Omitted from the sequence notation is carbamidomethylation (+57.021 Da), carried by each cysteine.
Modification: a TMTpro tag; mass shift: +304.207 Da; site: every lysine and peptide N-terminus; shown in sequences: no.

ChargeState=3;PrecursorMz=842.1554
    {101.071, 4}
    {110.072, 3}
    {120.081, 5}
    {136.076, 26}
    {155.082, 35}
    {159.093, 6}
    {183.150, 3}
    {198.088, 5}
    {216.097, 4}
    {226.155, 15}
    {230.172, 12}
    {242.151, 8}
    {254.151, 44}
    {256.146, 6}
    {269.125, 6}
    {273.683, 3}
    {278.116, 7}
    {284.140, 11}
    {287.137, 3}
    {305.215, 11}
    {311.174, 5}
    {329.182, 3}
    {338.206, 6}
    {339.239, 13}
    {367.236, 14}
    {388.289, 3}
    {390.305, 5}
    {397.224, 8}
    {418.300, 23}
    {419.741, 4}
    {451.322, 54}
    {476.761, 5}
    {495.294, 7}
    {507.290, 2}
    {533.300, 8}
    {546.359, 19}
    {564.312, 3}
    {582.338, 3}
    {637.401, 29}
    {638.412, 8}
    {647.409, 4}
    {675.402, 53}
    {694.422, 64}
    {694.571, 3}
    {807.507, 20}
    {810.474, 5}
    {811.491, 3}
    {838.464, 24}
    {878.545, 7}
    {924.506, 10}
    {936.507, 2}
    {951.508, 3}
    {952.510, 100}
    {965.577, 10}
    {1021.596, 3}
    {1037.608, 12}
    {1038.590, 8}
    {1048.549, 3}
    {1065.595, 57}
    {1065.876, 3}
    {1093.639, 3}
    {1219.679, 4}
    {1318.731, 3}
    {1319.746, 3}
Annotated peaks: 451.322 is y1 +K | 637.401 is y2 +W | 694.422 is y3 +G | 807.507 is y4 +I | 878.545 is y5 +A | 965.577 is y6 +S | 1093.639 is y7 +Q | 418.300 is b1 +L | 546.359 is b2 +Q | 675.402 is b3 +E | 838.464 is b4 +Y | 952.510 is b5 +N | 1065.595 is b6 +I | 1219.679 is b8 +PG | 1318.731 is b9 +V | 390.305 is a1 | 647.409 is a3 | 810.474 is a4 | 155.082 is int PG | 198.088 is int QS-H2O | 216.097 is int QS | 242.151 is int IQ | 254.151 is int PGV | 269.125 is int QSA-H2O | 278.116 is int YN | 287.137 is int QSA | 311.174 is int IQS-H2O | 329.182 is int IQS | 367.236 is int IPGV | 495.294 is int PGVIQ | 101.071 is Imm-Q | 136.076 is Imm-Y | 159.093 is Imm-W | 305.215 is whole tag | 1319.746 is b9 M+1
Sequences that fit:
- LQEYNIPGVIQSAIGWK | 99%
Molecular formula: C105[13C]14H188N24[15N]4O31; Theoretical neutral mass: 2523.4346 Da; Explained intensity: 80%; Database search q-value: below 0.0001; Protein: Phosphatidate cytidylyltransferase 2 (Cds2, Q99L43); Location: 311-327; Species: Mus musculus; Precursor neutral mass: 2523.444 Da

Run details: Sample organism: Mus musculus. Recorded for this sample: material: medial prefrontal cortex. Proteolysis: trypsin. Analysis was carried out on Orbitrap Fusion Lumos.